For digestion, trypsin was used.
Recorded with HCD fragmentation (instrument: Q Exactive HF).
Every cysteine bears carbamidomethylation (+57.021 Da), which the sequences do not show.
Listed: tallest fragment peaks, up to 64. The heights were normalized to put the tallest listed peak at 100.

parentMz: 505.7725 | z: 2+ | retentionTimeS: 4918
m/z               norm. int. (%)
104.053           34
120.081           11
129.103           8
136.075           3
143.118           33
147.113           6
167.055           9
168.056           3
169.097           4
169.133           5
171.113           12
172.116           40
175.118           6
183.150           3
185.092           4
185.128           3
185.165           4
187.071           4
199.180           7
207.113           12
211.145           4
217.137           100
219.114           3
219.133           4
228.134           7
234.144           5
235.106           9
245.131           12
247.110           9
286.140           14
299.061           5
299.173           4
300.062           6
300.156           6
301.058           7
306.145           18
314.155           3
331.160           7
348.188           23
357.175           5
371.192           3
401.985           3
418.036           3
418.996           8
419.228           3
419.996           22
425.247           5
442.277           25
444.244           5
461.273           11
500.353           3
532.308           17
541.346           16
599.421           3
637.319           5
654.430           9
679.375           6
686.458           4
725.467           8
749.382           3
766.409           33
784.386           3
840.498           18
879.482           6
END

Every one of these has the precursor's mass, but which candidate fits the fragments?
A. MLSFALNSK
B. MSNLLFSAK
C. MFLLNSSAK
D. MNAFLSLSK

Option: A; peptide: MLSFALNSK. b and y ions with a match: 9 for A, 2 for B, 2 for C and 3 for D.

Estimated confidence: very high, 99%
What each peak is:
m/z 104.053: M immonium
m/z 120.081: F immonium
m/z 129.103: y1-H2O
m/z 147.113: y1
m/z 185.128: internal AL
m/z 207.113: internal SF-CO
m/z 217.137: a2
m/z 219.114: internal FA
m/z 228.134: internal LN
m/z 234.144: y2
m/z 235.106: internal SF
m/z 245.131: b2
m/z 299.173: internal ALN
m/z 306.145: internal SFA
m/z 314.155: b3-H2O
m/z 331.160: y3-NH3
m/z 348.188: y3
m/z 419.228: internal LSFA
m/z 444.244: y4-NH3
m/z 461.273: y4
m/z 532.308: y5
m/z 679.375: y6
m/z 749.382: y7-NH3
m/z 766.409: y7
m/z 879.482: y8